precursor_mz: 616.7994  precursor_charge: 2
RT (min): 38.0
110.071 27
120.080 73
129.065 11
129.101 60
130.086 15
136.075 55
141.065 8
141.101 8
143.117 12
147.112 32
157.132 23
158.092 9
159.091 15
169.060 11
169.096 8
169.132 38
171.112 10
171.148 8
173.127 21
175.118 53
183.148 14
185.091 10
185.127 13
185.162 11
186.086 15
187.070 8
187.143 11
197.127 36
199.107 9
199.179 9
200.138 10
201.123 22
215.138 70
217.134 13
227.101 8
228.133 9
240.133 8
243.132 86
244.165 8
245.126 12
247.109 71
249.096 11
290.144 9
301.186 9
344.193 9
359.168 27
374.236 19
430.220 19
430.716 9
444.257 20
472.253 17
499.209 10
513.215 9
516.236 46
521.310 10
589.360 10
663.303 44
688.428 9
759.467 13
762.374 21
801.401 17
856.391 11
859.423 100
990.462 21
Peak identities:
m/z 175.12: y(1)+ +R
m/z 290.14: y(2)+ +D
m/z 516.24: y(4)+ +PE
m/z 663.30: y(5)+ +F
m/z 762.37: y(6)+ +V
m/z 859.42: y(7)+ +P
m/z 430.22: y(7)++
m/z 990.46: y(8)+ +M
m/z 243.13: b(2)+ +LE
m/z 158.09: y(1)-NH3+
m/z 499.21: y(4)-NH3+
m/z 215.14: a(2)+
m/z 344.19: int(PVF)
m/z 120.08: imm F
Match: LEMPVFPEDR
Confidence in the match: 99%
Could also be: -
Modifications: none
Formula: C55H85N13O17S
Explained intensity: 40%
Backbone bonds with an ion: 7 of 9
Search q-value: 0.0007
Neutral mass: 1231.584 Da

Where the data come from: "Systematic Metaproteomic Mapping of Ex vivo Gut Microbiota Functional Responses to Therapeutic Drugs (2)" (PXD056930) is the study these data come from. Protein cleavage by trypsin. Fragmentation was carried out by HCD, with Orbitrap Exploris 480 as the instrument.